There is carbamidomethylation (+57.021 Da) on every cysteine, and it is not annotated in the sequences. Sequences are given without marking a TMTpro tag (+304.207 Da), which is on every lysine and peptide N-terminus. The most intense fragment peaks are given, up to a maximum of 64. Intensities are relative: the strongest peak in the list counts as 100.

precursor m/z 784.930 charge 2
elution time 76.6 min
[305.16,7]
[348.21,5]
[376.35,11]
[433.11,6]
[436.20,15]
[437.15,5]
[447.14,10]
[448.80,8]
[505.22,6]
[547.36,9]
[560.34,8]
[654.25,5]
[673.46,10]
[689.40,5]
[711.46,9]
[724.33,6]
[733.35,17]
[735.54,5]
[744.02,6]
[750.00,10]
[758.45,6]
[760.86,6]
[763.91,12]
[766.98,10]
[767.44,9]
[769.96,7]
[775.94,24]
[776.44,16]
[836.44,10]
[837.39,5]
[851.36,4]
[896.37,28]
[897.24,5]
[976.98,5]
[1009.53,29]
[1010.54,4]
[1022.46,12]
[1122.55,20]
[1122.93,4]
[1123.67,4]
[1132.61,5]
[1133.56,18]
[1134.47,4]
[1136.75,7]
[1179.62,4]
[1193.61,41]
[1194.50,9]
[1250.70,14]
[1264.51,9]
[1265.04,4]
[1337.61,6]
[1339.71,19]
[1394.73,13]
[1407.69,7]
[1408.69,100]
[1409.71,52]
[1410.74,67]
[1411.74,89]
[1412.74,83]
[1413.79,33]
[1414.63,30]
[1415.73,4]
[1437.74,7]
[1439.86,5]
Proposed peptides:
1. AGNWYLLGAGSR (99%)
Chemical formula: C65[13C]7H110N18[15N]2O19
Theoretical neutral mass: 1567.8432 Da
Intensity explained: 29%
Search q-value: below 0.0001
Organism: Streptomyces formicae
Order taken from the database: G10-S11
Marked peaks:
[305.16,7] none
[348.21,5] a1
[376.35,11] b1
[433.11,6] b2
[436.20,15] none
[437.15,5] none
[447.14,10] y5
[448.80,8] none
[505.22,6] none
[547.36,9] b3
[560.34,8] y6
[654.25,5] none
[673.46,10] y7
[689.40,5] none
[711.46,9] none
[724.33,6] none
[733.35,17] b4
[735.54,5] none
[744.02,6] none
[750.00,10] none
[758.45,6] none
[760.86,6] none
[763.91,12] none
[766.98,10] none
[767.44,9] none
[769.96,7] none
[775.94,24] p-H2O(2+)
[776.44,16] none
[836.44,10] y8
[837.39,5] y8 iso1
[851.36,4] none
[896.37,28] b5
[897.24,5] b5 iso1
[976.98,5] none
[1009.53,29] b6
[1010.54,4] b6 iso1
[1022.46,12] y9
[1122.55,20] b7
[1122.93,4] none
[1123.67,4] none
[1132.61,5] none
[1133.56,18] none
[1134.47,4] none
[1136.75,7] none
[1179.62,4] b8
[1193.61,41] y11
[1194.50,9] y11 iso1
[1250.70,14] b9
[1264.51,9] none
[1265.04,4] none
[1337.61,6] none
[1339.71,19] none
[1394.73,13] b11
[1407.69,7] none
[1408.69,100] none
[1409.71,52] none
[1410.74,67] none
[1411.74,89] none
[1412.74,83] none
[1413.79,33] none
[1414.63,30] none
[1415.73,4] none
[1437.74,7] none
[1439.86,5] none

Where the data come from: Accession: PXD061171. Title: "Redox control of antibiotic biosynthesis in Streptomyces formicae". The origin of the sample is Streptomyces formicae. Recorded for this sample: material: whole-cell biomass; medium: SFM agar; time: 5 days growth. For digestion, trypsin was used. Acquisition: CID on Orbitrap Eclipse. Fragment m/z values are accurate only to about 0.5.